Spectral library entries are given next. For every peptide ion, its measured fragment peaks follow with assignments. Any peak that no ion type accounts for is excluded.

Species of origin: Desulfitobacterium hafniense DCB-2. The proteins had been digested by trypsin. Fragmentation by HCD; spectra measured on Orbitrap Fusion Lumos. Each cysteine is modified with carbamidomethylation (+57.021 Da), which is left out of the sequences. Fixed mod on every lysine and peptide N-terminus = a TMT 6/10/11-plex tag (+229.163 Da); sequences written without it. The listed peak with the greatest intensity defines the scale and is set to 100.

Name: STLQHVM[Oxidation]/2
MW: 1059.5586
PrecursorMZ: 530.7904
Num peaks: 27
101.072 3 immonium Q
110.072 54 immonium H
166.054 11 y1
201.125 4 y2-CH4SO
209.141 7 internal-HV-CO
230.172 4 tag ion
237.136 6 internal-HV
265.124 8 y2
289.209 1 a1
317.205 4 b1
338.185 2 y3-CH4SO
389.727 1 b5-H2O^2
390.219 3 b5-NH3^2
390.258 2 a2
398.732 15 b5^2
400.242 2 b2-H2O
402.183 3 y3
418.253 17 b2
448.267 2 b6^2
498.791 2 prec-CH4SO^2
503.343 7 a3
513.327 2 b3-H2O
631.402 16 a4
641.386 2 b4-H2O
659.397 100 b4
768.462 4 a5
796.456 7 b5
Confidence: 98%

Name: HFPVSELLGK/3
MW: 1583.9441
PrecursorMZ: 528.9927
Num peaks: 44
102.056 5 immonium E
110.072 2 immonium H
120.081 9 immonium F
169.134 9 internal-PV-CO
189.088 4 internal-SE-CO
197.129 3 internal-PV
199.072 2 internal-SE-H2O
217.083 9 internal-SE
230.171 22 tag ion
257.654 8 b2^2
266.151 7 internal-PVS-H2O
284.162 4 internal-PVS
306.181 13 b3^2
312.157 1 internal-SEL-H2O
330.168 4 internal-SEL
339.236 6 a1
355.715 13 b4^2
367.231 41 b1
376.278 12 y1
390.226 15 b5-H2O^2
399.231 7 b5^2
413.205 3 internal-PVSE
433.300 100 y2
454.747 8 b6-H2O^2
455.249 9 b6-H2O^2 iso1
463.753 7 b6^2
486.306 7 a2
514.300 82 b2
520.294 1 b7^2
546.384 47 y3
611.354 2 b3
659.469 10 y4
682.428 3 a4
710.422 11 b4
779.443 5 b5-H2O
788.512 3 y5
797.455 5 b5
875.544 7 y6
876.546 7 y6 iso1
898.502 4 a6
899.505 4 a6 iso1
908.485 3 b6-H2O
926.497 17 b6
1039.581 3 b7
Confidence: 99%

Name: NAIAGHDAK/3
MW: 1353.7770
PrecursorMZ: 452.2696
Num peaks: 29
110.072 100 immonium H
167.094 12 internal-GH-CO
195.089 9 internal-GH
230.171 46 tag ion
253.094 13 internal-HD
266.126 3 internal-AGH
310.116 5 internal-GHD
316.220 4 a1
341.199 2 y4-H2O^2
344.215 27 b1
350.205 11 y4^2
376.278 38 y1
381.154 4 internal-AGHD
387.258 18 a2
397.231 2 b6^2
415.253 67 b2
447.316 58 y2
454.746 8 b7^2
500.343 11 a3
528.338 43 b3
544.332 4 y3-H2O
562.343 66 y3
571.379 5 a4
599.375 41 b4
628.402 3 a5
656.397 59 b5
699.403 5 y4
756.424 5 y5
827.461 6 y6
Confidence: 99%